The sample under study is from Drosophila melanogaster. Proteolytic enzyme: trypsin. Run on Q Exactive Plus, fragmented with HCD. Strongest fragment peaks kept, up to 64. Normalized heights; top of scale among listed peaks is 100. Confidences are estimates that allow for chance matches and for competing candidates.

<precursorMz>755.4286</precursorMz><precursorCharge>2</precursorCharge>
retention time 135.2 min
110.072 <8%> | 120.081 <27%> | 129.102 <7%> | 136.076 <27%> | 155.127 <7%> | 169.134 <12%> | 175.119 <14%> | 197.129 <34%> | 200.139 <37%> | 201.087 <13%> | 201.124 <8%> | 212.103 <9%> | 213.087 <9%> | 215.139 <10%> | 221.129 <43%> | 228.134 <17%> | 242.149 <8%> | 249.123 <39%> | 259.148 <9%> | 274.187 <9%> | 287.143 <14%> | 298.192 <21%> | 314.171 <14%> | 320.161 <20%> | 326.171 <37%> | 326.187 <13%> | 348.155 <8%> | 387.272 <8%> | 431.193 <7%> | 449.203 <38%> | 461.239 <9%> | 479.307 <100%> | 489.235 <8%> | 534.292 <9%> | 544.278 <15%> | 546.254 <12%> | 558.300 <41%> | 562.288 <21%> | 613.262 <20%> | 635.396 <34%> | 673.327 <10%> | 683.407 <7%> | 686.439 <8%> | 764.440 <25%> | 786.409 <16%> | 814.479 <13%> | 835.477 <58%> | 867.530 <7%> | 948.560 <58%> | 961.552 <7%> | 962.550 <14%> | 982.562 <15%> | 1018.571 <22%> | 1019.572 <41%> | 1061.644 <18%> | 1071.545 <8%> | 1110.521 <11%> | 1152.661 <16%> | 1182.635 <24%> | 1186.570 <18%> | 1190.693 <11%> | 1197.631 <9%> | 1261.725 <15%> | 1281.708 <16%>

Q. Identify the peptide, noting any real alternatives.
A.
1. TFAEIIAEGVPNLK(+8), 0.99

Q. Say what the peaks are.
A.
120.081	F immonium
155.127	y1
169.134	int(VP-CO)
197.129	int(VP)
200.139	int(NL-CO)
201.087	int(AE)
212.103	int(PN)
221.129	a2
228.134	int(NL)
249.123	b2
314.171	int(AEI)
320.161	b3
348.155	int(FAE)
431.193	b4-H2O
449.203	b4
461.239	int(FAEI)
479.307	y4
534.292	a5
544.278	b5-H2O
562.288	b5
635.396	y6
764.440	y7
835.477	y8
948.560	y9
1061.644	y10
1190.693	y11
1261.725	y12

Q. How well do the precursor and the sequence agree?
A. The error is +6.4 ppm, given a calculated m/z of 755.4238.

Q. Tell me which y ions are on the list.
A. y1, y4, y6, y7, y8, y9, y10, y11 and y12.